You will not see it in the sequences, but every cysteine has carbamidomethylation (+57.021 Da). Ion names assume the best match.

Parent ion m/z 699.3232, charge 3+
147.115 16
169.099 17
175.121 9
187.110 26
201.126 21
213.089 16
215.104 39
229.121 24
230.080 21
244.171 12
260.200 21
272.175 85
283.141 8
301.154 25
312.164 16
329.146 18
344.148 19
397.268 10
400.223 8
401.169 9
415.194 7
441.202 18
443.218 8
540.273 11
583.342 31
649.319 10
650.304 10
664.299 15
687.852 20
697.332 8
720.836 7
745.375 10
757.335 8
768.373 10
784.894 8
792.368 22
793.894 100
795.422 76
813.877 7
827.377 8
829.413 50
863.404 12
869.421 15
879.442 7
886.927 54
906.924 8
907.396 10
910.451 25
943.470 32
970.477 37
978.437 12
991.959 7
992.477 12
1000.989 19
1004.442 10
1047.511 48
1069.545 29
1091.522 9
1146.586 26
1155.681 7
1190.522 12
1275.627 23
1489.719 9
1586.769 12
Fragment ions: none
Possible identities: unassigned

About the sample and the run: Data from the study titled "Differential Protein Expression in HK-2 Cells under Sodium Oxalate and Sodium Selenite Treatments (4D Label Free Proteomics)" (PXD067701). The sample was taken from Homo sapiens. Proteolysis: trypsin. For these measurements the instrument was Q Exactive and fragmentation was done by HCD.